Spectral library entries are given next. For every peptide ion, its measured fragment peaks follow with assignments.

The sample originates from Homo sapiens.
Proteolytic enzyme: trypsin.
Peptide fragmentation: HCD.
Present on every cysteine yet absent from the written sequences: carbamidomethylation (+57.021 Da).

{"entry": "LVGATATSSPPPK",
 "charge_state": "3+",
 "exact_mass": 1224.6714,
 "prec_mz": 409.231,
 "mz": [110.071, 120.081, 129.066, 129.102, 130.086, 136.076, 145.097, 147.113, 157.097, 173.092, 175.071, 175.119, 185.092, 185.165, 187.144, 203.121, 212.103, 213.159, 215.138, 219.639, 226.155, 230.113, 244.165, 255.145, 283.139, 288.203, 301.150, 311.174, 323.207, 333.185, 338.498, 341.218, 353.704, 355.160, 400.224, 424.254, 434.231, 438.271, 450.279, 459.241, 459.732, 465.248, 475.246, 489.258, 494.257, 494.507, 495.292, 499.253, 507.246, 517.779, 518.282, 521.320, 525.302, 559.287, 576.309, 603.311, 612.336, 677.360, 678.374, 706.395, 713.382, 718.337, 766.406, 784.419],
 "relInt": [9, 9, 9, 30, 9, 15, 6, 15, 9, 9, 6, 15, 8, 73, 8, 8, 14, 21, 5, 18, 9, 15, 30, 5, 12, 5, 5, 8, 5, 6, 7, 68, 10, 6, 5, 9, 10, 100, 5, 6, 11, 8, 8, 8, 6, 5, 8, 5, 7, 7, 12, 13, 23, 7, 6, 11, 33, 11, 7, 6, 18, 7, 7, 7],
 "annotation": ["", "", "internal GA", "y1-H2O", "y1-NH3", "", "internal AT-CO", "y1", "internal VG", "internal AT", "internal SS", "", "internal SP", "a2", "", "", "internal GAT-H2O", "b2", "", "y4 2+", "y2-H2O", "internal GAT", "y2", "", "", "", "internal GATA", "", "b4-H2O", "", "", "b4", "", "", "", "b5-H2O", "y9-H2O 2+", "y4", "", "", "", "", "", "", "", "", "b6-H2O", "", "", "", "", "", "y5", "", "", "", "y6", "", "", "", "y7", "", "y8-H2O", "y8"]}
Chance of being right: 99%

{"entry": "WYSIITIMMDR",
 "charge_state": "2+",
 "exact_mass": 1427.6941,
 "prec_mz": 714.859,
 "mz": [120.082, 130.066, 133.087, 136.076, 146.387, 154.011, 159.093, 163.078, 169.025, 175.120, 197.130, 199.183, 228.136, 235.146, 250.124, 250.403, 260.108, 270.751, 305.131, 322.158, 333.128, 350.153, 419.174, 437.186, 461.021, 552.232, 575.341, 662.369, 665.314, 766.365, 767.354, 876.503, 879.445, 1079.564, 1289.411],
 "relInt": [16, 7, 8, 18, 5, 5, 16, 7, 6, 18, 7, 9, 34, 12, 9, 8, 18, 9, 49, 94, 10, 39, 35, 15, 9, 41, 37, 44, 19, 99, 11, 21, 69, 100, 11],
 "annotation": ["", "", "", "imm. Y", "", "", "imm. W", "", "", "y1", "", "", "", "", "", "", "", "", "", "a2", "", "b2", "b3-H2O", "b3", "", "y4", "", "", "y5", "y6", "", "", "y7", "y9", ""]}
Chance of being right: 99%

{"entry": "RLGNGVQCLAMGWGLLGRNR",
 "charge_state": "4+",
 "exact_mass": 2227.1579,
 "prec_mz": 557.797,
 "mz": [159.091, 167.092, 175.090, 175.118, 199.180, 203.084, 217.134, 218.149, 227.174, 233.163, 245.129, 246.126, 246.154, 272.068, 276.664, 284.194, 302.151, 345.158, 385.151, 393.232, 397.713, 413.257, 441.255, 443.219, 449.720, 456.194, 470.281, 485.255, 486.277, 488.277, 498.276, 514.789, 538.609, 538.940, 552.320, 566.258, 569.348, 580.057, 580.309, 597.344, 606.328, 615.826, 651.343, 672.368, 697.412, 701.401, 725.407, 752.386, 768.442, 769.455, 794.425, 807.901, 816.413, 857.441, 864.384, 885.426, 898.436, 899.427, 970.517, 1011.540, 1134.320, 1142.566, 1445.415, 1820.779],
 "relInt": [20, 3, 3, 7, 25, 3, 3, 3, 6, 3, 4, 7, 4, 5, 4, 4, 4, 7, 4, 4, 4, 3, 5, 6, 6, 3, 28, 7, 6, 5, 88, 43, 12, 14, 5, 4, 47, 3, 57, 55, 3, 100, 6, 54, 7, 4, 26, 61, 29, 5, 7, 23, 40, 6, 4, 19, 33, 20, 4, 14, 4, 5, 4, 4],
 "annotation": ["imm. W", "", "internal AM-CO", "y1", "internal LL-CO", "internal AM", "", "", "internal LL", "", "", "", "", "", "", "internal GLL", "", "internal CLA", "", "", "", "a4", "b4", "b8 2+", "", "", "a5", "y4-NH3", "y8 2+", "", "b5", "y9 2+", "", "", "", "", "a6", "", "y10 2+", "b6", "", "y11 2+", "", "y12 2+", "a7", "", "b7", "y13 2+", "y7-NH3", "", "", "y14-NH3 2+", "y14 2+", "y15-NH3 2+", "", "b8", "", "", "", "y9-NH3", "", "", "", ""]}
Chance of being right: 99%

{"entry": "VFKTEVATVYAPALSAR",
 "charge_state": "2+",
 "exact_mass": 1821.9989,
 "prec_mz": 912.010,
 "mz": [129.103, 185.092, 219.151, 233.130, 234.125, 244.167, 247.145, 251.151, 261.124, 276.172, 330.168, 333.190, 340.188, 375.240, 401.710, 440.259, 458.268, 465.739, 469.230, 474.744, 476.289, 519.279, 524.276, 529.300, 587.324, 597.340, 605.335, 614.364, 676.394, 685.404, 694.323, 698.339, 704.400, 719.375, 729.416, 775.438, 783.391, 786.369, 788.941, 797.405, 802.412, 820.424, 837.442, 848.464, 858.471, 876.486, 903.004, 930.475, 947.533, 948.487, 957.542, 975.550, 1047.552, 1048.575, 1101.623, 1119.620, 1127.528, 1160.640, 1218.690, 1347.729, 1387.649, 1430.773, 1448.779, 1571.726],
 "relInt": [57, 5, 11, 10, 6, 10, 6, 14, 6, 15, 10, 7, 5, 10, 9, 7, 13, 7, 7, 7, 15, 5, 6, 7, 10, 7, 17, 38, 6, 32, 27, 7, 22, 10, 6, 12, 6, 9, 16, 10, 5, 6, 5, 100, 7, 7, 9, 8, 40, 37, 10, 11, 36, 89, 7, 94, 17, 16, 43, 27, 11, 5, 41, 24],
 "annotation": ["", "", "a2", "", "", "", "b2", "", "", "internal FK", "internal TEV", "y3", "", "b3", "", "", "", "", "", "", "b4", "", "", "", "b5-H2O", "y6-NH3", "b5", "y6", "", "y7", "", "", "b6", "", "", "b7", "", "", "y15 2+", "", "", "", "", "y8", "b8-H2O", "b8", "parent-H2O 2+", "", "y9", "", "b9-H2O", "b9", "", "y10", "", "y11", "", "", "y12", "y13", "", "y14-H2O", "y14", ""]}
Chance of being right: 99%

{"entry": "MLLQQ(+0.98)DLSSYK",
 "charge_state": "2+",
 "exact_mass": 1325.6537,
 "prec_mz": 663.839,
 "mz": [101.072, 102.056, 104.054, 110.072, 115.088, 120.082, 129.067, 129.103, 130.087, 131.119, 133.044, 136.077, 143.083, 143.119, 147.114, 157.134, 169.135, 172.117, 173.130, 175.121, 181.099, 183.151, 185.093, 185.166, 197.130, 199.182, 201.125, 216.099, 217.138, 225.124, 226.120, 227.177, 229.119, 242.152, 245.079, 245.133, 258.111, 274.123, 310.179, 355.128, 358.217, 373.137, 397.211, 469.196, 476.227, 484.243, 486.220, 519.295, 541.775, 542.279, 597.329, 712.356, 715.357, 773.361, 820.453, 823.380, 841.399, 951.456, 952.433, 969.459, 1047.502, 1082.543, 1195.626, 1196.634],
 "relInt": [7, 4, 13, 5, 3, 8, 3, 10, 6, 7, 5, 14, 2, 3, 11, 3, 4, 22, 2, 4, 2, 3, 2, 4, 3, 7, 4, 2, 100, 5, 3, 4, 2, 13, 2, 53, 2, 2, 6, 3, 7, 2, 9, 3, 7, 14, 3, 5, 2, 3, 9, 11, 2, 3, 2, 3, 27, 4, 16, 20, 2, 26, 4, 4],
 "annotation": ["imm. Q", "", "imm. M", "", "", "", "", "y1-H2O", "y1-NH3", "", "", "imm. Y", "", "", "y1", "", "", "", "internal LS-CO", "", "", "", "", "", "", "internal LL-CO", "internal LS", "", "a2", "", "", "internal LL", "internal DL", "internal LQ", "internal Q(+0.98)D", "b2", "internal QQ(+0.98)", "", "y2", "", "b3", "internal QQ(+0.98)D", "y3", "", "y8-H2O 2+", "y4", "internal LQQ(+0.98)D", "", "y9 2+", "y9 2+ isotope", "y5", "y6", "", "", "", "", "y7", "y8-H2O", "y8-NH3", "y8", "", "y9", "y10", "y10 isotope"]}
Chance of being right: 99%